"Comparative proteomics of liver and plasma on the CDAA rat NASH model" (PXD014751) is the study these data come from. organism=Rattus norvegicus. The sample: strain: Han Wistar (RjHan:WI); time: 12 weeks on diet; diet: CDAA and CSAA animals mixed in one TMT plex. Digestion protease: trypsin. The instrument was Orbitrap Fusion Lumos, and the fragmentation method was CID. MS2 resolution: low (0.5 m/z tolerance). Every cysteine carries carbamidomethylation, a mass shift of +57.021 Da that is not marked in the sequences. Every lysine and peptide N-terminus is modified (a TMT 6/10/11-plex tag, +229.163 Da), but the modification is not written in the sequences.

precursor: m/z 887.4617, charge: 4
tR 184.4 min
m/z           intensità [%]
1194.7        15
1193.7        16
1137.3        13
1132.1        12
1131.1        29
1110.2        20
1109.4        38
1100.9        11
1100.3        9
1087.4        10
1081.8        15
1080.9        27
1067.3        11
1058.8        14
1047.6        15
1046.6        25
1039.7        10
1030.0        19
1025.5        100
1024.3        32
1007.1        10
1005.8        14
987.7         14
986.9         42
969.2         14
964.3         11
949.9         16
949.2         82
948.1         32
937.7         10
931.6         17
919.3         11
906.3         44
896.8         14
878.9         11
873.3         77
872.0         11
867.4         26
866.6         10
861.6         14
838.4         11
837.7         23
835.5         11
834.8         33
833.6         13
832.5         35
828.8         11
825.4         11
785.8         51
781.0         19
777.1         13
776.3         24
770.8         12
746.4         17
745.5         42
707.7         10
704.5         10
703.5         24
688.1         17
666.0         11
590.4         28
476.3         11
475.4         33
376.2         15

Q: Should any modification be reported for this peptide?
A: Nope.

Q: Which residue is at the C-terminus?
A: Lysine, symbol K.

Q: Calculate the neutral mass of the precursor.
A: 3545.818 Da = 4 × (m/z − 1.00728).

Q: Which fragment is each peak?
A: y1 = 376.2, y2 = 475.4, y2 M+1 = 476.3, y3 = 590.4, y9++ = 666.0, b7++ = 688.1, y4 = 703.5, y4 M+1 = 704.5, b8++ = 745.5, b9++ = 781.0, b16+++ = 785.8, y5 = 832.5, y5 M+1 = 833.6, b17+++ = 834.8, b10++ = 837.7, y6 = 931.6, y14++ = 937.7, b20+++ = 949.2, b21+++ = 986.9, b13++ = 1024.3, y7 = 1046.6, y7 M+1 = 1047.6, y17++ = 1087.4, b15-H2O++ = 1100.3, b15++ = 1109.4, y8 = 1193.7, y8 M+1 = 1194.7

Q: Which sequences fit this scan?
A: HFEQMKDDAIVCNIGHFDVEIDVK
Confidence: 0.99

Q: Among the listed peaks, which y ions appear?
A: y1, y2, y3, y4, y5, y6, y7, y8, y9, y14 and y17.

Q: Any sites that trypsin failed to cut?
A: 1: after K6.

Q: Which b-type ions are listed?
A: b7, b8, b9, b10, b13, b15, b16, b17, b20 and b21.